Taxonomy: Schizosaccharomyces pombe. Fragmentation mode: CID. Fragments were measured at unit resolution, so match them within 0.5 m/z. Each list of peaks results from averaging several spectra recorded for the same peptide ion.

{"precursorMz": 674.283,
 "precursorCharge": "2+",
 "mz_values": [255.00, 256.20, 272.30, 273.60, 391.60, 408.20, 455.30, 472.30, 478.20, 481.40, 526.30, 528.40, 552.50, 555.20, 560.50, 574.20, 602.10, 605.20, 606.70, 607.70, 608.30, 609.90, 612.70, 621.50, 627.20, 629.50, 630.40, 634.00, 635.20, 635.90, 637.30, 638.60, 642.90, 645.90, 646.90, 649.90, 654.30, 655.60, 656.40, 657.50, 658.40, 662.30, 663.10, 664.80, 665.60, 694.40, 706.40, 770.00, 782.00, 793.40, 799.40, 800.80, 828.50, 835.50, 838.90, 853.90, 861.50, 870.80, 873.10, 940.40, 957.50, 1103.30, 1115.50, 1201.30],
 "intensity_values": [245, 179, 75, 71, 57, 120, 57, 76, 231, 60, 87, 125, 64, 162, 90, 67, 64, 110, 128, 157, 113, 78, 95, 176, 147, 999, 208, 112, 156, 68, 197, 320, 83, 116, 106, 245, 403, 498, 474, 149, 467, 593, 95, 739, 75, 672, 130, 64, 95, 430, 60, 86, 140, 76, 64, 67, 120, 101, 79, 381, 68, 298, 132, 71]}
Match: DEYFVSESDEK (secure, 99%)
PTMs: none
Molecular formula: C58H82N12O25
Bonds covered: 6 of 10
Organism: Schizosaccharomyces pombe
Residues whose order the peaks leave open: D1-E2, S6-E7, D9-K11
What each peak is:
478.20 → y4
694.40 → y6
793.40 → y7
940.40 → y8
552.50 → y9++
408.20 → b3
555.20 → b4
654.30 → b5
957.50 → b8
664.80 → precursor-H2O++